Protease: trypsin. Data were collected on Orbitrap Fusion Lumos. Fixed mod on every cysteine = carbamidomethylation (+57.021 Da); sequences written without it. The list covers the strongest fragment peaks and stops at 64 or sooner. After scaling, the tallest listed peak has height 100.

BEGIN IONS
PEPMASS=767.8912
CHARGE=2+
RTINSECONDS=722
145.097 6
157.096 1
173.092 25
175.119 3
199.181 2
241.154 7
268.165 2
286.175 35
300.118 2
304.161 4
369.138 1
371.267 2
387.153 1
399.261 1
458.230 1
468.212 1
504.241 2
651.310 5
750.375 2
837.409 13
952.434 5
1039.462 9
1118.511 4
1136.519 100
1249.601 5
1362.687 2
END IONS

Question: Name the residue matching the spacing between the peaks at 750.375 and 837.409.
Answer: The step is 87.034; serine (S) has residue mass 87.032 and matches it.

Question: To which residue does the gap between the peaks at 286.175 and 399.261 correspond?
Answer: Delta = 113.086; match: leucine or isoleucine (L/I) (residue mass 113.084).

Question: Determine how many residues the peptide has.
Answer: 14 residues.

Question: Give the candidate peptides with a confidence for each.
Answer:
1) TALLPSDSVFAEER, probability 99%

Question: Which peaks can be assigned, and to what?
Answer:
- 1136.519: y10
- 286.175: b3
- 173.092: b2
- 837.409: y7
- 1039.462: y9
- 145.097: a2
- 1249.601: y11
- 952.434: y8
- 651.310: y5
- 304.161: y2
- 1118.511: y10-H2O
- 175.119: y1
- 300.118: internal PSD
- 750.375: y6
- 504.241: y4
- 1362.687: y12
- 371.267: a4
- 268.165: b3-H2O
- 399.261: b4
- 468.212: y8-NH3²⁺
- 387.153: internal PSDS

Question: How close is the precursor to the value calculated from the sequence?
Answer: Calculated m/z: 767.8910; error: +0.2 ppm.